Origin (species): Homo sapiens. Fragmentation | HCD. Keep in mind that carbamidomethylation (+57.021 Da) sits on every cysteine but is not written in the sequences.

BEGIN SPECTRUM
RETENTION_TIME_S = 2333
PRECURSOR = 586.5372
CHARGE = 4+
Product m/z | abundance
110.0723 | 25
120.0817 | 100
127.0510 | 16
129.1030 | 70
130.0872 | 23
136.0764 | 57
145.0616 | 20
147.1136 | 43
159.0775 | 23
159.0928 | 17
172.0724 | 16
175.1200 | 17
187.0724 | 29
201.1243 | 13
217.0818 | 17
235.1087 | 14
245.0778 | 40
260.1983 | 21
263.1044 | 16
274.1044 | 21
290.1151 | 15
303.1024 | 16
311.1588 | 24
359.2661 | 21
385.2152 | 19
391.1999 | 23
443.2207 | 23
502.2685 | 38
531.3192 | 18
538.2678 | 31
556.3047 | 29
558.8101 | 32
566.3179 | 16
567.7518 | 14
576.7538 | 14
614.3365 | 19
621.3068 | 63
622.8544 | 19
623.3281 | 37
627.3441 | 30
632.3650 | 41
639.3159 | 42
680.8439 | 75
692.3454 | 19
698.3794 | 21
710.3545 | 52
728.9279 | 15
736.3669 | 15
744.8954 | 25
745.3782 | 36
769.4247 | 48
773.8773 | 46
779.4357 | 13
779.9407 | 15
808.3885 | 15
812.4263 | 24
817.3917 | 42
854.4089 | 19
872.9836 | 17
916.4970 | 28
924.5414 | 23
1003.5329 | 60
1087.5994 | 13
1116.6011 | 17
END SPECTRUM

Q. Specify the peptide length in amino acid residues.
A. The peptide has 21 residues.

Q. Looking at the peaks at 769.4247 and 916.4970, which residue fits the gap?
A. Delta = 147.0723; match: phenylalanine (F) (residue mass 147.0684).

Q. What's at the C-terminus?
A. Residue: lysine (K).

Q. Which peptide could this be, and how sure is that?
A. KFDFTASGEDELSFHTGDVLK
P(correct): 0.99

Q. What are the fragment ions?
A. Imm-H 110.07; Imm-F 120.08; int. SG-H2O 127.05; y1-H2O 129.10; y1-NH3 130.09; int. SG 145.06; y1 147.11; int. AS 159.08; int. GE 187.07; int. LS 201.12; int. ED-CO 217.08; int. SF 235.11; int. ED 245.08; y2 260.20; int. FD 263.10; int. SGE 274.10; b5-H2O++ 311.16; y3 359.27; y7++ 385.22; b3 391.20; y9++ 502.27; y5 531.32; b4 538.27; y10++ 558.81; b5-H2O 621.31; y11++ 623.33; y6 632.37; b5 639.32; y12++ 680.84; b6-H2O 692.35; b6 710.35; y13-H2O++ 736.37; y7 769.42; y14++ 773.88; y15-H2O++ 808.39; y15++ 817.39; b8 854.41; y8 916.50; y9 1003.53; y10 1116.60

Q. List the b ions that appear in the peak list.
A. b3, b4, b5, b6 and b8.

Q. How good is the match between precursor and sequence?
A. The computed m/z is 586.5339; the error is therefore +5.6 ppm.

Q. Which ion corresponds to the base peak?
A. m/z 120.0817 is due to Imm-F, that is, the immonium ion of phenylalanine.